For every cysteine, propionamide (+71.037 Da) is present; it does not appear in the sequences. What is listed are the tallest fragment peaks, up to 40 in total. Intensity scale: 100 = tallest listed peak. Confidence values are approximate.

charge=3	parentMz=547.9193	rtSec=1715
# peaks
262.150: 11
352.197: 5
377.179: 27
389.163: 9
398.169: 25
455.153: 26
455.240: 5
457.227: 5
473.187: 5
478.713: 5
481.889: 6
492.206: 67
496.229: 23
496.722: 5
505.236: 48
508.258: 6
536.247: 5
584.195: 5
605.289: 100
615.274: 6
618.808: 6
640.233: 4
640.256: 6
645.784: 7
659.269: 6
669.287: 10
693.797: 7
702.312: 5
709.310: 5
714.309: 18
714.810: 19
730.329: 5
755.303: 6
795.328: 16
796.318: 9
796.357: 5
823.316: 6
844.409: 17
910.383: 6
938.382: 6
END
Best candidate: TLHSDDEGT(-18.01)VLDDSR
Posterior probability: 80%
Close rivals: TLHSDDE(-18.01)GTVLDDSR (5%); none of these (15%)
These differ only in where the modification sits.
Organism: Homo sapiens
Annotation for the leading candidate: y2 (262.150); y3 (377.179); y4 (492.206); y5 (605.289); y8 (844.409); y12++ (645.784); y13++ (714.309); b3 (352.197); b6 (669.287); b9 (938.382); y9-NH3++ (478.713); b5-H2O (536.247); internal HSDD (455.153); y13++ isotope (714.810)

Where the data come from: Sample organism: Homo sapiens. Sample conditions: material: cerebral cortex; clinical group: Alzheimer disease; extract: sarkosyl-insoluble fraction. Protease for the digest: trypsin. Acquisition instrument: timsTOF Pro.